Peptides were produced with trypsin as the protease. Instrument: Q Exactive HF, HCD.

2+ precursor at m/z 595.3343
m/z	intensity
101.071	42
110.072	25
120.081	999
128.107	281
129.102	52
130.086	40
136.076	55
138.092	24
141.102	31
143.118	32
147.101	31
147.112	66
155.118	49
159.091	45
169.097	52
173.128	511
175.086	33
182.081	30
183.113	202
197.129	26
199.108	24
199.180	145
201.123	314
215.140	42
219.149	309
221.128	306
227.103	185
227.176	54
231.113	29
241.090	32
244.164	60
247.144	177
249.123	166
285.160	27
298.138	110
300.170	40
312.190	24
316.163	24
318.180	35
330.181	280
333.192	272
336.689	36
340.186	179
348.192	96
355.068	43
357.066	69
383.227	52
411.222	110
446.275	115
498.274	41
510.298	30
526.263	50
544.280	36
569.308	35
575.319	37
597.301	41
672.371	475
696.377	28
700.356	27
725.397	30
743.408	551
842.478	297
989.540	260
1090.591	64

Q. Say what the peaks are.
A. 147.11 [y1], 333.19 [y2], 446.28 [y3], 575.32 [y4], 672.37 [y5], 336.69 [y5^2], 743.41 [y6], 842.48 [y7], 989.54 [y8], 1090.59 [y9], 201.12 [b2], 348.19 [b3], 129.10 [y1-18], 130.09 [y1-17], 316.16 [y2-17], 725.40 [y6-18], 183.11 [b2-18], 330.18 [b3-18], 173.13 [a2], 141.10 [int(AP-28)], 169.10 [int(AP)], 199.11 [int(PE-28)], 219.15 [int(FV-28)], 221.13 [int(TF-28)], 227.10 [int(PE)], 231.11 [int(TF-18)], 247.14 [int(FV)], 249.12 [int(TF)], 298.14 [int(APE)], 300.17 [int(IW)], 318.18 [int(FVA)], 340.19 [int(PEI)], 411.22 [int(APEI)], 526.26 [int(PEIW)], 120.08 [immonium F], 159.09 [immonium W]

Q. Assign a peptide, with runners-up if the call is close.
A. VTFVAPEIWK 99%

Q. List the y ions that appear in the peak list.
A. y1, y2, y3, y4, y5, y6, y7, y8 and y9.

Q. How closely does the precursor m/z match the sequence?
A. The m/z should be 595.3344 in theory, so the error is -0.2 ppm.

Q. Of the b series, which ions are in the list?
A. b2 and b3.